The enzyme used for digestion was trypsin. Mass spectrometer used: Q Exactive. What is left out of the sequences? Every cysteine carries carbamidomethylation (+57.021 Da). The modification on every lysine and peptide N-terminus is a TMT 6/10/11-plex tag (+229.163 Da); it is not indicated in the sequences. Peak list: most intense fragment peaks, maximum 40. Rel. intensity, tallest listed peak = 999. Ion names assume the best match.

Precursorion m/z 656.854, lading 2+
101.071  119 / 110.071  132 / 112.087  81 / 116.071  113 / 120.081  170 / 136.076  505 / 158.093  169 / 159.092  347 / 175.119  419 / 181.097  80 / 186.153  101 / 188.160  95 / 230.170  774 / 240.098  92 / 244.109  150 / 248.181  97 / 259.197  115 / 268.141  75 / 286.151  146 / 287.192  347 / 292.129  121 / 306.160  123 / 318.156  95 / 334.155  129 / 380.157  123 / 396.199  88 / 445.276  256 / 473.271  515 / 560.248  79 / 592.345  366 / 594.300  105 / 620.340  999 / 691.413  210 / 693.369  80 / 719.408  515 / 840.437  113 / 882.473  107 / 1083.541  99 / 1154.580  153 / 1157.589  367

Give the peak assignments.
175.119 = y1, 594.300 = y4, 693.369 = y5, 840.437 = y6, 287.192 = b1, 473.271 = b2, 620.340 = b3, 719.408 = b4, 882.473 = b5, 158.093 = y1-NH3, 286.151 = y2-NH3, 259.197 = a1, 445.276 = a2, 592.345 = a3, 691.413 = a4, 292.129 = internal YQ, 306.160 = internal WF-CO, 334.155 = internal WF, 101.071 = imm. Q, 112.087 = imm. R-NH3, 120.081 = imm. F, 136.076 = imm. Y, 159.092 = imm. W, 230.170 = whole tag

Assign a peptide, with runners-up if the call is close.
1. GWFVYQQR [very high]

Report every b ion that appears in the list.
b1, b2, b3, b4 and b5.

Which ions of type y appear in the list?
y1, y4, y5 and y6.